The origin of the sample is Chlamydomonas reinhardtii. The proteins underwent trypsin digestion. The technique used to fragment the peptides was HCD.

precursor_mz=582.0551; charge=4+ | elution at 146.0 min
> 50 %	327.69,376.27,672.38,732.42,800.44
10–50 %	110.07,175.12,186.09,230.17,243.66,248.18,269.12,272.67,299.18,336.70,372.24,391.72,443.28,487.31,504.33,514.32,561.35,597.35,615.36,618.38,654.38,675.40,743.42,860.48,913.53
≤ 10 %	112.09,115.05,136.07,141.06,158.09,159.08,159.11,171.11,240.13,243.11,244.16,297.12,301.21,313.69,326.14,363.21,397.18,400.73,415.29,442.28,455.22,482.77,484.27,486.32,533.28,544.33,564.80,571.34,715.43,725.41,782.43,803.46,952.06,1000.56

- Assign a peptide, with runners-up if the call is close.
  (tmt)-AAAATGAGLSVT(ph)GQGAGGGGQK(tmt) (good); or (tmt)-AAAATGAGLS(ph)VTGQGAGGGGQK(tmt) (speculative)

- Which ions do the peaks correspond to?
  115.05 (internal-GG), 141.06 (internal-TG-H2O), 158.09 (internal-GQ-CO), 159.08 (internal-TG), 171.11 (internal-GL), 186.09 (internal-GQ), 230.17 (intact tag), 243.11 (internal-GQG), 244.16 (y(2)-NH3^2+), 272.67 (y(3)-NH3^2+), 301.21 (b(1)), 372.24 (b(2)), 376.27 (y(1)), 415.29 (a(3)), 443.28 (b(3)), 486.32 (y(2)-H2O), 487.31 (y(2)-NH3), 504.33 (y(2)), 514.32 (b(4)), 544.33 (y(3)-NH3), 561.35 (y(3)), 564.80 (y(11)-H3PO4^2+), 597.35 (b(5)-H2O), 615.36 (b(5)), 618.38 (y(4)), 654.38 (b(6)-H2O), 672.38 (b(6)), 675.40 (y(5)), 715.43 (a(7)), 725.41 (b(7)-H2O), 732.42 (y(6)), 743.42 (b(7)), 782.43 (b(8)-H2O), 800.44 (b(8)), 803.46 (y(7)), 860.48 (y(8)), 913.53 (b(9)), 1000.56 (b(10))